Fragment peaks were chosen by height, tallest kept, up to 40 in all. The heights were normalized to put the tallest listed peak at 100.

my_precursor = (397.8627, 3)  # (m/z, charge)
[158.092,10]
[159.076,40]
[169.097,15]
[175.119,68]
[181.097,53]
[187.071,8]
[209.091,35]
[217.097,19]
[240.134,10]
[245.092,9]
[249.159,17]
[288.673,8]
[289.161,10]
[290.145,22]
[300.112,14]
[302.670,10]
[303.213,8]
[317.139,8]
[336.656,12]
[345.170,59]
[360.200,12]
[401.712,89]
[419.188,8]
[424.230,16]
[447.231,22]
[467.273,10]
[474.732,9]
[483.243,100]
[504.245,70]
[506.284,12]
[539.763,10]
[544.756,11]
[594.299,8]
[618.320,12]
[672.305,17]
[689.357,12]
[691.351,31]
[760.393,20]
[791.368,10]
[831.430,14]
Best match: EPYLNREDR 0.99
Modifications: none | Elemental formula: C50H78N16O18 | Theoretical neutral mass: 1190.5680 Da | Precursor mass error: -1.4 ppm | Cleavages seen: 6 of 8 | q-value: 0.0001 | Protein: Amidohydrolase domain protein (SPOA0316, Q5LKR5) | Taxon: Ruegeria pomeroyi
Fragment annotation:
175.119,y1 +R
290.145,y2 +D
419.188,y3 +E
345.170,y5²⁺ +NR
401.712,y6²⁺ +L
483.243,y7²⁺ +Y
158.092,y1-NH3
672.305,y5-NH3
336.656,y5-NH3²⁺
474.732,y7-NH3²⁺
209.091,b2-H2O
Probable co-eluting peptide: FNPAAAGEEKR, charge 3, m/z 397.20; its peaks: y2 303.213, y5 618.320, y6 689.357, y7 760.393, y8 831.430

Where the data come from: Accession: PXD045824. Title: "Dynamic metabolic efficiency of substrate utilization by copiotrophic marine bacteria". Species in the dataset: Alteromonas macleodii and Ruegeria pomeroyi DSS-3. Conditions of this sample: strain: DSS-3; material: cells; medium: acetate. Cleaved with trypsin. Source instrument: Orbitrap Fusion.